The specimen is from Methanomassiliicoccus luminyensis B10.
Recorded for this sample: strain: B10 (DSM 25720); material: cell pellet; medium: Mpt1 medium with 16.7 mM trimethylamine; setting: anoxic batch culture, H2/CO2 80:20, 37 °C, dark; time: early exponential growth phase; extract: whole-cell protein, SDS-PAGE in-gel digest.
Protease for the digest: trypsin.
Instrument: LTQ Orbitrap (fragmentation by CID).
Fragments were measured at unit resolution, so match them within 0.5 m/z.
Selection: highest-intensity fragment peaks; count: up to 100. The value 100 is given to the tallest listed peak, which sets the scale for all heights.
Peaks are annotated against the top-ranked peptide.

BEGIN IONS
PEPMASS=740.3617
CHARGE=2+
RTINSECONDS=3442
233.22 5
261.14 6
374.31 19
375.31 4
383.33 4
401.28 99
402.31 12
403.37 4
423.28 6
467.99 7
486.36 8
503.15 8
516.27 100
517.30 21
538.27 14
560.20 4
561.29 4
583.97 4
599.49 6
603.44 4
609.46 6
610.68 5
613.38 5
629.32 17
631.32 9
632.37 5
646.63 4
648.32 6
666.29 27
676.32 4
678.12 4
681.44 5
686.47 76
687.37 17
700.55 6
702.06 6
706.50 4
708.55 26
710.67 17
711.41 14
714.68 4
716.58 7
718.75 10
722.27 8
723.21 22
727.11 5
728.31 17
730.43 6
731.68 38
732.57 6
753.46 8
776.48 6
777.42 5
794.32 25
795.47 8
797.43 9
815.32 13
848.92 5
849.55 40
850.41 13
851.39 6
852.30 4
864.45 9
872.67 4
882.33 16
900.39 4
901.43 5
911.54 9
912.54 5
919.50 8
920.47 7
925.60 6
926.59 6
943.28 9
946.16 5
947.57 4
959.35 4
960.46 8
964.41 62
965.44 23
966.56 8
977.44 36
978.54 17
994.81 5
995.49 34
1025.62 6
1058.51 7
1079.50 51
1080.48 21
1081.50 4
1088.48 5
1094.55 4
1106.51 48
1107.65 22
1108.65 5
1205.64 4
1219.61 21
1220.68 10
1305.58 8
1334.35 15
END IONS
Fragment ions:
  233.22 a2
  261.14 b2
  374.31 b3
  375.31 b3 iso1
  401.28 y3
  402.31 y3 iso1
  503.15 b4
  516.27 y4
  517.30 y4 iso1
  613.38 b5-H2O
  629.32 y5
  631.32 b5
  632.37 b5 iso1
  686.47 y6
  687.37 y6 iso1
  731.68 parent-H2O^2+
  794.32 b6
  795.47 b6 iso1
  849.55 y7
  850.41 y7 iso1
  851.39 b7
  960.46 y8-NH3
  964.41 b8
  965.44 b8 iso1
  977.44 y8
  978.54 y8 iso1
  1079.50 b9
  1080.48 b9 iso1
  1088.48 y9-H2O
  1106.51 y9
  1107.65 y9 iso1
  1219.61 y10
  1220.68 y10 iso1
  1305.58 b11
Best match: M[+15.9949]LLEQYGLDPER 99%
Modifications: oxidation on M1 | Formula: C64H102N16O22S | Calculated monoisotopic mass: 1478.7075 Da | Mass error: +0.9 ppm | Share of listed intensity explained: 62% | Bonds covered: 9 of 11 | Protein: Methyl-viologen-reducing hydrogenase delta subunit (MMINT_04820, U5Q570) | Protein positions: 95-106 | Neutral mass: 1478.709 Da